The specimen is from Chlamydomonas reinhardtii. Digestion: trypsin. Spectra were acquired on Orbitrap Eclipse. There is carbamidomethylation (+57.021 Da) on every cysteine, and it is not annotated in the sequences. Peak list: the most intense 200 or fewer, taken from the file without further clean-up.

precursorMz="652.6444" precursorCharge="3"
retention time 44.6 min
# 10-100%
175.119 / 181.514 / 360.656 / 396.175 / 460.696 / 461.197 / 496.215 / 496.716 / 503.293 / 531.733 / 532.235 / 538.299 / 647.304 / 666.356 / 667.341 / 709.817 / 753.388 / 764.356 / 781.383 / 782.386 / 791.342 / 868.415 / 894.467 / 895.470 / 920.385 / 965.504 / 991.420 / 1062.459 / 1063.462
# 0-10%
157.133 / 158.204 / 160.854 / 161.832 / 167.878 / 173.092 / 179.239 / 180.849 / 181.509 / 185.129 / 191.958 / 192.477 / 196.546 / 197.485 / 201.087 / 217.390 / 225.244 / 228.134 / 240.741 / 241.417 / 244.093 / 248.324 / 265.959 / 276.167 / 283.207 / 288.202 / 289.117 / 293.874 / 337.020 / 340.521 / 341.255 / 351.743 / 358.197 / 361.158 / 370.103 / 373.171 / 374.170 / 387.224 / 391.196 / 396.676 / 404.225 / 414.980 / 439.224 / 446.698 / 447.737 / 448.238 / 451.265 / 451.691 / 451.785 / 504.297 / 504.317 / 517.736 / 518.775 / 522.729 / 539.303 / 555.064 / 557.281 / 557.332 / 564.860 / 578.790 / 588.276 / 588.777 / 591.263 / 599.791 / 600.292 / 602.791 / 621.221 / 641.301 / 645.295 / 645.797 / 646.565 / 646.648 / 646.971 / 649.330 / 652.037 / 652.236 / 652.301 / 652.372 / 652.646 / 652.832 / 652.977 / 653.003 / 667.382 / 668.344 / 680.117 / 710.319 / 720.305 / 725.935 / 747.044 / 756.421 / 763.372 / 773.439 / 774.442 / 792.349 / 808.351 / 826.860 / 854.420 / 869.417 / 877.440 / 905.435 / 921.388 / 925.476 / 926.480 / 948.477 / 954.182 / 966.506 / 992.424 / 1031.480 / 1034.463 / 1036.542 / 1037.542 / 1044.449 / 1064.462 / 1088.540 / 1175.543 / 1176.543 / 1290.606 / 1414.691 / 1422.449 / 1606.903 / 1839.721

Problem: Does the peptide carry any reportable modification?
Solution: Yes, list cyclisation to pyroglutamate on the N-terminus.

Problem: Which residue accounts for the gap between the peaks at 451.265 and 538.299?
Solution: The interval measures 87.034 and matches serine (S), residue mass 87.032.

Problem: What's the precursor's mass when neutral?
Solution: 1954.911 Da, found by subtracting 1.00728 from the m/z and multiplying the difference by 3.

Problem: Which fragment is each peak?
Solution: int AL-CO (157.133), int EA-CO (173.092), y1 (175.119), int AL (185.129), int EA (201.087), int LN (228.134), int NE (244.093), y2 (288.202), b6^2 (360.656), b6^2 M+1 (361.158), y6^2 (391.196), b7^2 (396.175), b7^2 M+1 (396.676), y7-NH3^2 (439.224), y7^2 (447.737), y7^2 M+1 (448.238), y3 (451.265), b8-H2O^2 (451.691), b8^2 (460.696), b8^2 M+1 (461.197), b9^2 (496.215), b9^2 M+1 (496.716), y9^2 (518.775), b10-H2O^2 (522.729), b10^2 (531.733), b10^2 M+1 (532.235), y4 (538.299), y4 M+1 (539.303), b11^2 (588.276), b11^2 M+1 (588.777), b5 (591.263), b12^2 (645.295), b12^2 M+1 (645.797), precursor-NH3^3 (646.971), precursor-NH3^3 M+1 (647.304), y5-H2O (649.330), precursor^3 (652.646), precursor^3 M+1 (652.977), y5 (667.341), y5 M+1 (668.344), b13^2 (709.817), b13^2 M+1 (710.319), b6 (720.305), y6-H2O (763.372), y6-NH3 (764.356), y6 (781.383), y6 M+1 (782.386), b7 (791.342), b7 M+1 (792.349), y15^2 (854.420), y7-NH3 (877.440), y7 (894.467), y7 M+1 (895.470), b8 (920.385), b8 M+1 (921.388), y8-NH3 (948.477), y8 (965.504), y8 M+1 (966.506), b9 (991.420), b9 M+1 (992.424), a10 (1034.463), y9 (1036.542), y9 M+1 (1037.542), b10-H2O (1044.449), b10 (1062.459), b10 M+1 (1063.462), b10 M+2 (1064.462), b11 (1175.543), b11 M+1 (1176.543)

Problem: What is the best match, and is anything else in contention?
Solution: [-17.0265]-QHRADEAEAALNESYLR
Conf.: 0.99